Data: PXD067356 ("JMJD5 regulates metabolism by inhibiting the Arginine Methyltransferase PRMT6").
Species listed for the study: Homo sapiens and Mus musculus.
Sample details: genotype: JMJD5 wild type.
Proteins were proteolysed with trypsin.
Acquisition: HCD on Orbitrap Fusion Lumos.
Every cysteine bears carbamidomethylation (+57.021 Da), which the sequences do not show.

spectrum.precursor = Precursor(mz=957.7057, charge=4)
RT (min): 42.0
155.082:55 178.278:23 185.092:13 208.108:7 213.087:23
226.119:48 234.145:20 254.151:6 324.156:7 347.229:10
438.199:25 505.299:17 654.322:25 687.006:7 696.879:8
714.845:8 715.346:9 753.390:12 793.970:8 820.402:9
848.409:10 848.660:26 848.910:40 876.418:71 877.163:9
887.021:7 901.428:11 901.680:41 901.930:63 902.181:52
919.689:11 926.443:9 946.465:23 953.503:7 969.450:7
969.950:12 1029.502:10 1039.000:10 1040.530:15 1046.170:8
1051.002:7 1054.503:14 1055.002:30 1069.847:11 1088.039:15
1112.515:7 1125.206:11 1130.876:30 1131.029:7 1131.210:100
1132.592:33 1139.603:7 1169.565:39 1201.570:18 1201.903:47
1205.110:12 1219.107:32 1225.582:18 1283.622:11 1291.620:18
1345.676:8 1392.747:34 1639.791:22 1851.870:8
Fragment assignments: 234.145: y2, 347.229: y3, 505.299: y5, 1291.620: y12, 714.845: y13(2+), 876.418: y16(2+), 969.450: y18(2+), 1054.503: y20(2+), 1130.876: y32(3+), 1201.570: y34(3+), 901.428: y34(4+), 155.082: b2, 226.119: b3, 438.199: b5, 1039.000: b21(2+), 208.108: b3-H2O, 324.156: EPP internal, 715.346: y13(2+) 13C, 901.680: y34(4+) 13C, 901.930: y34(4+) 13C2, 902.181: y34(4+) 13C3, 969.950: y18(2+) 13C, 1055.002: y20(2+) 13C, 1131.210: y32(3+) 13C, 1201.903: y34(3+) 13C
Peptide matches:
1. GPAPDPSAQDELGRTLDGIGEPPEHCPETEAVSALSK: 90%
Bond coverage: 11 of 36
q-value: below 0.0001
Neutral mass: 3826.794 Da
Stretches of unproven order: G1-P2, P4-D5, P6-D17, G18-I19, G20-E21, P22-E24, C26-V32, S33-A34, S36-K37